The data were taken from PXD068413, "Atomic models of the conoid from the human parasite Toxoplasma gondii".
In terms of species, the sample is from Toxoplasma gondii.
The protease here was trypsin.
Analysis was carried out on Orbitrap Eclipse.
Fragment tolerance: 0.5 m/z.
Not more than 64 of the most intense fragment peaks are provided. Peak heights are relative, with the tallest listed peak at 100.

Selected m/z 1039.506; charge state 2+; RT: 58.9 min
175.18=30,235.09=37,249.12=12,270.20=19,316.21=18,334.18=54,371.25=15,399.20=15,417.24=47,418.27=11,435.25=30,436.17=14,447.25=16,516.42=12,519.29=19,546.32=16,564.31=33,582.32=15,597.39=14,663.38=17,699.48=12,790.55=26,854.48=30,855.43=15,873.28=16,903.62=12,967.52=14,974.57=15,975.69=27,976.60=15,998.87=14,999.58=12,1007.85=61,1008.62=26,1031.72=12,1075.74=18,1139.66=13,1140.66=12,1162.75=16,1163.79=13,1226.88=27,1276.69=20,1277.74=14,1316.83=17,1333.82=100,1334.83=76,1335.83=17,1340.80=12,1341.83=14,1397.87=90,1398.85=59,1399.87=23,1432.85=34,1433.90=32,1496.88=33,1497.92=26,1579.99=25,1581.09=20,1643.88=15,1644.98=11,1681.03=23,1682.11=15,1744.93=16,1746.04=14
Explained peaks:
y1: 175.18
b2: 235.09
b3-H2O: 316.21
b3: 334.18
b4-H2O: 417.24
b4-H2O iso1: 418.27
b4: 435.25
b5-H2O: 564.31
b5: 582.32
y4: 597.39
b6-H2O: 663.38
y12 2+: 699.48
y6: 854.48
y6 iso1: 855.43
y15 2+: 873.28
y7: 967.52
y9: 1139.66
y9 iso1: 1140.66
y11: 1340.80
y12: 1397.87
y12 iso1: 1398.85
y13: 1496.88
y13 iso1: 1497.92
y14: 1643.88
y14 iso1: 1644.98
y15: 1744.93
y15 iso1: 1746.04
Leading candidate: M[+15.9949]SVTFVGNSTAIQEM[+15.9949]FKR
Confidence: near certain, 99%
Molecular formula: C89H144N24O29S2; Calculated monoisotopic mass: 2076.9972 Da; Explained intensity: 45%; Bond coverage: 11 of 17; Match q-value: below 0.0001; Source protein: Tubulin beta chain (P10878); Position in protein: 363-380; Organism: Toxoplasma gondii; Observed mass: 2076.997 Da